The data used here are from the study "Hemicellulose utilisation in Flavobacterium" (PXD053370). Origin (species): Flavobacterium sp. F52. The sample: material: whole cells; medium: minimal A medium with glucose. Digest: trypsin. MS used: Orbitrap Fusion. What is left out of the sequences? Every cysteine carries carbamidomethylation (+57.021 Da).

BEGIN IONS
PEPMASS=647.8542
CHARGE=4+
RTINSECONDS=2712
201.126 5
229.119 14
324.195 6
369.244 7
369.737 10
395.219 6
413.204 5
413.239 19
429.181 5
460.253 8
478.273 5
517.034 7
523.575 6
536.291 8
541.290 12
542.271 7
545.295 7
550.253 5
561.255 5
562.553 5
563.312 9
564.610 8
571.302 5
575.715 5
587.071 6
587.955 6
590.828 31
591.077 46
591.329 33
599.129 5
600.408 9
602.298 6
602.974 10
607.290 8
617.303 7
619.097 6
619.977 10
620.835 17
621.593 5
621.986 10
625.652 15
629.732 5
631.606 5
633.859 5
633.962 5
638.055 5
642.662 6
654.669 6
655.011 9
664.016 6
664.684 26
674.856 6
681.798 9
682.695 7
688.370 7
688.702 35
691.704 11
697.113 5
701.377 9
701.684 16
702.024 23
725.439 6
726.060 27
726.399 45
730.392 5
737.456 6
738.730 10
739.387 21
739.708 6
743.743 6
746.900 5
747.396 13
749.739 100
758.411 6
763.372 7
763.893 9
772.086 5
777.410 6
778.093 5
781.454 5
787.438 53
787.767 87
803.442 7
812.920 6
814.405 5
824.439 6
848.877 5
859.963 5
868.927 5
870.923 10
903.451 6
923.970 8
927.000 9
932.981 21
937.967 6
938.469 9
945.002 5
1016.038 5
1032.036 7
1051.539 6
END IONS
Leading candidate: DLLALAKEEIDHFEQVHNIIIK (firm)
Modified residues: none
Formula: C118H190N30O35
Precursor error: -5.1 ppm
Intensity explained: 55%
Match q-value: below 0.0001
What each peak is: y19+++ at 749.739, y20+++ M+1 at 787.767, y20+++ at 787.438, y20++++ M+1 at 591.077, y18+++ M+1 at 726.399, y20++++ M+2 at 591.329, y20++++ at 590.828, y18+++ at 726.060, y16+++ at 664.684, b18+++ M+1 at 702.024, b19+++ at 739.387, b4 at 413.239, b18+++ at 701.684, b2 at 229.119, y15+++ at 621.986, y5 at 600.408, y15-NH3++ at 923.970, y6++ at 369.244, b14+++ at 542.271, y17++ at 1032.036, y17+++ at 688.370, y13++ at 803.442, b3-H2O at 324.195, b12++ at 674.856, y21++++ at 619.097, b14++ at 812.920, y6 at 737.456, y12++ at 746.900, internal HNII at 478.273, a2 at 201.126